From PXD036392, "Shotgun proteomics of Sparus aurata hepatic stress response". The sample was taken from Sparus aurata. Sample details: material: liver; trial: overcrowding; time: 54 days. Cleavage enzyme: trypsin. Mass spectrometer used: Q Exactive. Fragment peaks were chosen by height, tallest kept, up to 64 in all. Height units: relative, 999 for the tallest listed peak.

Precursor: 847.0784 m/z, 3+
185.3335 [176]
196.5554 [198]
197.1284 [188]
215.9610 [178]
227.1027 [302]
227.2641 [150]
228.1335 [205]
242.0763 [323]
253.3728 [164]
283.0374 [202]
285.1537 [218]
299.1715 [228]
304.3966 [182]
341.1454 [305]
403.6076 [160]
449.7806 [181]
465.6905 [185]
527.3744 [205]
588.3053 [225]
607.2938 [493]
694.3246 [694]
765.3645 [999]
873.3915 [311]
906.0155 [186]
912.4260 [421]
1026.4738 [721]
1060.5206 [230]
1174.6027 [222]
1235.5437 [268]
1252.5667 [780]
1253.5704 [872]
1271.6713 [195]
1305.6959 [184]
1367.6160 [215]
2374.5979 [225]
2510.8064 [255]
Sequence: VANLGQC[+57.0215]FVAINPENFASGFNNR
Estimated probability: 90%
PTMs: carbamidomethylation on C7; Formula: C111H167N33O34S; Calculated monoisotopic mass: 2538.2074 Da; Backbone bonds with an ion: 8 of 22; Protein match: Uncharacterized oxidoreductase YjmC-like (LOC115587339, A0A671UD72); Protein's organism: Sparus aurata; Precursor neutral mass: 2538.213 Da; Order taken from the database: V1-N3, L4-A10, I11-N12, P13-E14, G19-R23
Marked peaks: int PE = 227.1027 | int NL = 228.1335 | b3 = 285.1537 | int ANL = 299.1715 | int NPE = 341.1454 | y5 = 607.2938 | y6 = 694.3246 | y7 = 765.3645 | b8-NH3 = 873.3915 | y8 = 912.4260 | y9 = 1026.4738 | b10 = 1060.5206 | y11-NH3 = 1235.5437 | y11 = 1252.5667 | y11 isotope = 1253.5704